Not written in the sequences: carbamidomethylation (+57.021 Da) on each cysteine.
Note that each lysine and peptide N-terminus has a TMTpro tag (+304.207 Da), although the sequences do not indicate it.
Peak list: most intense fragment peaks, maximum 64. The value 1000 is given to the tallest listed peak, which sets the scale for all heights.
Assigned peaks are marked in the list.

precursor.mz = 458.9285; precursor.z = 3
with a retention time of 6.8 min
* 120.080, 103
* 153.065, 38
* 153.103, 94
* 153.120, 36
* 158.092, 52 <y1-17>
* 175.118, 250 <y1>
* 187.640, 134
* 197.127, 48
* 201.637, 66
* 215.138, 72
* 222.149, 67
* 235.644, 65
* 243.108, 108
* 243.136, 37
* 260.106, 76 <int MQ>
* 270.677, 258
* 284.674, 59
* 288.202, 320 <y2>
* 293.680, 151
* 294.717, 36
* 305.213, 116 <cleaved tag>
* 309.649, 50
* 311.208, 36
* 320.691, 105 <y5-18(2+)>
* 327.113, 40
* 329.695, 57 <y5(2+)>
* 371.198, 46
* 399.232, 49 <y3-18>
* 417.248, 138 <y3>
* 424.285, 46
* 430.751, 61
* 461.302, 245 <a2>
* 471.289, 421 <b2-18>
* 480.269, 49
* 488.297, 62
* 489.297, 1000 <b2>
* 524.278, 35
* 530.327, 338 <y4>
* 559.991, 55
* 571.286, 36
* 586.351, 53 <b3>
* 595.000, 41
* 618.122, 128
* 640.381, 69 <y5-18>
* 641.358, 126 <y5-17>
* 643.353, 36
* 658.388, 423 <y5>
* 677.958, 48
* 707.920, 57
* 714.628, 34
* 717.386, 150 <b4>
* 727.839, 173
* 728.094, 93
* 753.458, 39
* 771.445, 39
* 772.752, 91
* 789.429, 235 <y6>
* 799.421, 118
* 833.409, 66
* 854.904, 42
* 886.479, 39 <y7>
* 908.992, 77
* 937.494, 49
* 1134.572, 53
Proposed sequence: PSPMQLELR
Match confidence: near certain
Calculated mass: 1373.7662 Da
Intensity explained: 58%
Bond coverage: 7 of 8
Source protein: Pyridoxal kinase (PDXK, O00764)
Position in protein: 284-292
Species: Homo sapiens
Measured neutral mass: 1373.764 Da

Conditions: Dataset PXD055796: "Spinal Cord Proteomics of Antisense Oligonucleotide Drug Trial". The biological source of the sample is Homo sapiens. Sample conditions: run type: fraction series; material: spinal cord tissue; extract: high-pH reversed-phase peptide fraction; fraction: 87. Digestion protease: trypsin. Mass spectrometer: Orbitrap Astral. Fragmentation method: HCD.